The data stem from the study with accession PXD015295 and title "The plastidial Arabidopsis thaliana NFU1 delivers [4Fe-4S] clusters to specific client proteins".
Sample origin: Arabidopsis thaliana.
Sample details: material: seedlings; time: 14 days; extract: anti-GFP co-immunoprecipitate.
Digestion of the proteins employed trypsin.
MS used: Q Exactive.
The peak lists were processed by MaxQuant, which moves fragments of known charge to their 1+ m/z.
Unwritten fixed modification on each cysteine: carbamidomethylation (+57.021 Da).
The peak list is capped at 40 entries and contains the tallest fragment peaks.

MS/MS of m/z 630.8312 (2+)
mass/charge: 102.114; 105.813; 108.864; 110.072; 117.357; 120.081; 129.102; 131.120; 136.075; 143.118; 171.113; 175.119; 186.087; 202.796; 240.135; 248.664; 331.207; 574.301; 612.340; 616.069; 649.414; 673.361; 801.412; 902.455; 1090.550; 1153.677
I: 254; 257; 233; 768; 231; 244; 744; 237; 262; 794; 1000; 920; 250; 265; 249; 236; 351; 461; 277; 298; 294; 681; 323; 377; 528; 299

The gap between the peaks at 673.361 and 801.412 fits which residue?
Delta = 128.051; match: glutamine (Q) (residue mass 128.059).

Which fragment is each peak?
175.119: y1, 331.207: y3, 574.301: y5, 673.361: y6, 801.412: y7, 902.455: y8, 1090.550: y10, 171.113: b2, 240.135: b3-H2O, 143.118: a2

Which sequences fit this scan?
- VASTTQVQDGVR: high, 99%

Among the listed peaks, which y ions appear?
y1, y3, y5, y6, y7, y8 and y10.

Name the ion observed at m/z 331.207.
The peak at m/z 331.207 belongs to y3, i.e. the last 3 residues (GVR), charge 1+.

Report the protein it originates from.
Phosphoserine aminotransferase 1, chloroplastic (PSAT1, Q96255), residues 52 to 63; it is shared, with other genes numbering 1.